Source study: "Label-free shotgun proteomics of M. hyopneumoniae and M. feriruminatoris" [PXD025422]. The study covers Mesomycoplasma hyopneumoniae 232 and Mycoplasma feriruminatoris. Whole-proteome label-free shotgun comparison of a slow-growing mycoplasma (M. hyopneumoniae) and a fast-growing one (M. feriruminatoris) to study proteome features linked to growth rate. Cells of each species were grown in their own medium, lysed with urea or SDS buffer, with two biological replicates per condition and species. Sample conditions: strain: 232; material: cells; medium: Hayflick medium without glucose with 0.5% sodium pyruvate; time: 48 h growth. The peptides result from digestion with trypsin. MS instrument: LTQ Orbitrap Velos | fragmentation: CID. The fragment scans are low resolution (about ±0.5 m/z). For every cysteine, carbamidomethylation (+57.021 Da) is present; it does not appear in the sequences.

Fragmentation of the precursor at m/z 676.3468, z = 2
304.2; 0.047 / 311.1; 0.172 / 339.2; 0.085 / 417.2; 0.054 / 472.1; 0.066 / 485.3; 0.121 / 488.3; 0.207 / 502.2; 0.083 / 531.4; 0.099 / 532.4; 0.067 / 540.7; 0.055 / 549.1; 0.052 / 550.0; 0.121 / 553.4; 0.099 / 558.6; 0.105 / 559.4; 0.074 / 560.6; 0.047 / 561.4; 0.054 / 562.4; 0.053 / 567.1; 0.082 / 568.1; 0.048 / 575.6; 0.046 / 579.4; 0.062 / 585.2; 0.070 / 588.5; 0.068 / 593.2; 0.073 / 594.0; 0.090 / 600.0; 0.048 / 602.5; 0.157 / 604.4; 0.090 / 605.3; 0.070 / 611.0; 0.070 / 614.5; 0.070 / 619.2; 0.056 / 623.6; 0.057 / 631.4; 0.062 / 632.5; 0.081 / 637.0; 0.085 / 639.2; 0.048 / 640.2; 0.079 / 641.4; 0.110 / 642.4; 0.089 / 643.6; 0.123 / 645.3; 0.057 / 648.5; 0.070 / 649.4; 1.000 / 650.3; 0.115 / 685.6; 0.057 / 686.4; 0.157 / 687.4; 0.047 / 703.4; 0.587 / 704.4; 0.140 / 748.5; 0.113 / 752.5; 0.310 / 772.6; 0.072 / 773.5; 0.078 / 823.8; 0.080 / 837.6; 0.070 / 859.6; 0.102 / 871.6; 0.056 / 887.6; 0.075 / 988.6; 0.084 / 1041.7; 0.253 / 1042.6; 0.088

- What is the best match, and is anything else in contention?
  * AFKQEVPAGIYE | firm

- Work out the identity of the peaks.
  311.1 is y2 +YE, 649.4 is y6, 748.5 is y7 +V, 604.4 is b5, 703.4 is b6 +V, 871.6 is b8 +PA, 1041.7 is b10 +GI, 631.4 is y6-H2O, 686.4 is b6-NH3, 650.3 is y6 isotope, 687.4 is b6-NH3 isotope, 704.4 is b6 isotope, 1042.6 is b10 isotope